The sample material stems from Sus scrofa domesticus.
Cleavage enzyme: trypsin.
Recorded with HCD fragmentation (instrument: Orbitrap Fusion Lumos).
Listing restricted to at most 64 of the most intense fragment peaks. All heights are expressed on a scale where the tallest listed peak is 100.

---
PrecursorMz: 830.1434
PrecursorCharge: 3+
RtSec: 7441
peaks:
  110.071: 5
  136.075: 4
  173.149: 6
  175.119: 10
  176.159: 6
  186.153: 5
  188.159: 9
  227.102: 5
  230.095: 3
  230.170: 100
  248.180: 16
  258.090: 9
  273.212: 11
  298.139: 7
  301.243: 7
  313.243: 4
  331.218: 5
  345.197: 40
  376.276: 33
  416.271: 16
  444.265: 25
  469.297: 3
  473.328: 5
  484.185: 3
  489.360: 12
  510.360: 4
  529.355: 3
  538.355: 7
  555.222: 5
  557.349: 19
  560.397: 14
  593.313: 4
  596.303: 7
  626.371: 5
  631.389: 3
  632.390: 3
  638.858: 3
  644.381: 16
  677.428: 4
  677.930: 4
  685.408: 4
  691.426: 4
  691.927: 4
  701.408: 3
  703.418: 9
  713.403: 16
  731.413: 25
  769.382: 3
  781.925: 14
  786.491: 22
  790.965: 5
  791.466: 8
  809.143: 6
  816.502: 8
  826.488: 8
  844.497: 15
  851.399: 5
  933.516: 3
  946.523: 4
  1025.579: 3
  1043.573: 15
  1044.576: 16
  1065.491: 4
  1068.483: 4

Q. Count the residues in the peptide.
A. 16 residues.

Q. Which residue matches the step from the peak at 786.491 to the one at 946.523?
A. Observed difference: 160.032. Matching residue: cysteine (C) with carbamidomethylation. Residue mass: 160.031.

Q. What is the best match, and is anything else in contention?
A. [TMT6plex]-DVLSSLPM[Oxidation]K[TMT6plex]PC[Carbamidomethyl]PEAIK[TMT6plex] - 99%

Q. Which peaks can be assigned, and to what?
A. 227.102 = internal PE, 230.095 = internal PC[Carbamidomethyl]-CO, 230.170 = whole tag, 258.090 = internal PC[Carbamidomethyl], 298.139 = internal PEA, 345.197 = b1, 376.276 = y1, 416.271 = a2, 444.265 = b2, 484.185 = internal PC[Carbamidomethyl]PE, 489.360 = y2, 529.355 = a3, 555.222 = internal PC[Carbamidomethyl]PEA, 557.349 = b3, 560.397 = y3, 626.371 = b4-H2O, 644.381 = b4, 703.418 = a5, 713.403 = b5-H2O, 731.413 = b5, 786.491 = y5, 816.502 = a6, 826.488 = b6-H2O, 844.497 = b6, 946.523 = y6, 1043.573 = y7, 1044.576 = y7 isotope